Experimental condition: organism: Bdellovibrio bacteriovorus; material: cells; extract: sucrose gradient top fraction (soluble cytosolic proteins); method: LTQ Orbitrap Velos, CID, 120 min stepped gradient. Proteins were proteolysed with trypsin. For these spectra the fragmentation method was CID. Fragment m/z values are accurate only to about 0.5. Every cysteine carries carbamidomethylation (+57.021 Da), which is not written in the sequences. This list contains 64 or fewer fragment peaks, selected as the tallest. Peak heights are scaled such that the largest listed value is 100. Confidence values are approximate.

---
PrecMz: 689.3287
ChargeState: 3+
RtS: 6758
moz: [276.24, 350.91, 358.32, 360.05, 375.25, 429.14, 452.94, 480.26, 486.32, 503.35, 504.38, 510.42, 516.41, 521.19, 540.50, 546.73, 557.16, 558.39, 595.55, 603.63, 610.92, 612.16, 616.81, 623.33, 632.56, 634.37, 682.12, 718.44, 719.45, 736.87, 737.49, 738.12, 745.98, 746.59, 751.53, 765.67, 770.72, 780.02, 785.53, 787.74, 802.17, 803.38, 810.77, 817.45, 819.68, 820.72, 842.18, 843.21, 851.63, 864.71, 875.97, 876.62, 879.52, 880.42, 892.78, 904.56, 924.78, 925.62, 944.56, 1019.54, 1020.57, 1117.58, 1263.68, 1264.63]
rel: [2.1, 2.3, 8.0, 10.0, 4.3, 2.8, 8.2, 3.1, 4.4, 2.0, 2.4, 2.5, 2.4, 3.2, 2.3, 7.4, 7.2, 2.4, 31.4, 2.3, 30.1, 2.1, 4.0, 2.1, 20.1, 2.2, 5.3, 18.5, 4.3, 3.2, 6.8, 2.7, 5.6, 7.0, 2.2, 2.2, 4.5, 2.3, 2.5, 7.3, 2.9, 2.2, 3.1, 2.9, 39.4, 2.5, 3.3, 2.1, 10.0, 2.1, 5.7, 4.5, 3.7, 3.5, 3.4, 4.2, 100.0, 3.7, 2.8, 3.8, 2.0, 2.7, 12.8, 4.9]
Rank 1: SMPLM[Oxidation]QVPFDSVHTFGEK, probability 0.99
Mods: oxidation on M5
Molecular formula: C92H140N22O28S2
Calculated monoisotopic mass: 2064.9649 Da
Bond coverage: 11 of 17
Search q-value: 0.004
Source protein: Zn-dependent protease (B9G79_13770, A0A1Z3NAS2)
Residues: 95-112
Precursor neutral mass: 2064.964 Da
Order taken from the database: S1-M2, Q6-V7, P8-F9, H13-T14, F15-G16, E17-K18
Ions assigned: 276.24 is y2, 360.05 is y6(2+), 429.14 is b4, 452.94 is y8(2+), 480.26 is y4, 510.42 is y9(2+), 610.92 is y16-18(3+), 632.56 is y11(2+), 718.44 is y6, 719.45 is y6 isotope, 745.98 is y13(2+), 817.45 is y7, 819.68 is y14(2+), 875.97 is y15(2+), 904.56 is y8, 924.78 is y16(2+), 1019.54 is y9, 1020.57 is y9 isotope, 1263.68 is y11, 1264.63 is y11 isotope